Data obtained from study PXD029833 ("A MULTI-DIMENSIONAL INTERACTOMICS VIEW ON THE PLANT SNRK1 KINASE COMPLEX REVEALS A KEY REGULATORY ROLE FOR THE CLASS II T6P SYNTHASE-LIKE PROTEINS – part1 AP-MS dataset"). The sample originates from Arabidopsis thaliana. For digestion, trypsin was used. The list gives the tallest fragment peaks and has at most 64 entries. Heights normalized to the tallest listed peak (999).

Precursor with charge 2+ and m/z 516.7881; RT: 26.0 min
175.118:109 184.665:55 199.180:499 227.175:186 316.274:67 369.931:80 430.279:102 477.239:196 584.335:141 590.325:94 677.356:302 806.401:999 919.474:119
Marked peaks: 175.12 is y1 +R, 477.24 is y4 +SQS, 590.33 is y5 +I, 677.36 is y6 +S, 806.40 is y7 +E, 227.18 is b2 +LI, 199.18 is a2
Hits:
1. LIESISQSR	secure, 99%
Modified residues: none | Formula: C43H77N13O16 | Calculated monoisotopic mass: 1031.5611 Da | Mass error: +0.5 ppm | Explained intensity: 81% | Bonds covered: 5 of 8 | Specificity: one end was not made by the enzyme